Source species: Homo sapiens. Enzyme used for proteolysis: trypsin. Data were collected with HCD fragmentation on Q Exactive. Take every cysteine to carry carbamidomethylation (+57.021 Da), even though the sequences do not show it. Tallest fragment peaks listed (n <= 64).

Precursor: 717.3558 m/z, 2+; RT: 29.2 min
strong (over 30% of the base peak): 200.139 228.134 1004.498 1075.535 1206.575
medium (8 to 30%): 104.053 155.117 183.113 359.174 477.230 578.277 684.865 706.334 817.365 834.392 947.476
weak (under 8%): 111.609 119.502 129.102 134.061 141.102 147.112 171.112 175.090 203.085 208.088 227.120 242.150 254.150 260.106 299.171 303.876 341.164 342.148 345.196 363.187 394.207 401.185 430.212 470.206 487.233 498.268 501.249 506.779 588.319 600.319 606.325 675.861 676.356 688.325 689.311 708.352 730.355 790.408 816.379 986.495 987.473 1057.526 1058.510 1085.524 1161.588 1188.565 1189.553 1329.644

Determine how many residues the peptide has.
13 residues in total.

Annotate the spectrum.
M immonium	104.05
y1-H2O+	129.10
y1+	147.11
internal-GL	171.11
internal-MA-CO	175.09
a2+	200.14
internal-MA	203.09
b2+	228.13
internal-LQ	242.15
internal-MAG	260.11
internal-GLQ	299.17
b3-H2O+	341.16
b3-NH3+	342.15
b3+	359.17
y3+	363.19
b4+	430.21
b5-NH3+	470.21
y4+	477.23
b5+	487.23
y5+	578.28
b6+	600.32
y6-H2O+	688.33
y6-NH3+	689.31
y6+	706.33
parent-H2O++	708.35
y7-H2O+	816.38
y7-NH3+	817.37
y7+	834.39
y8+	947.48
y9-H2O+	986.50
y9-NH3+	987.47
y9+	1004.50
y10-H2O+	1057.53
y10-NH3+	1058.51
y10+	1075.54
y11-H2O+	1188.57
y11-NH3+	1189.55
y11+	1206.58

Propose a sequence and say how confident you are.
NIMAGLQQTNSEK
ID confidence: secure, 99%

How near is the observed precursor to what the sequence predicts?
The calculated m/z is 717.3563, so the error is -0.7 ppm.

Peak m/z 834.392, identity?
mz=834.392; ion=y7+; description=the last 7 residues (QQTNSEK), charge 1+

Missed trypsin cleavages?
No missed cleavages.

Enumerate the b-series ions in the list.
b2, b3, b4, b5 and b6.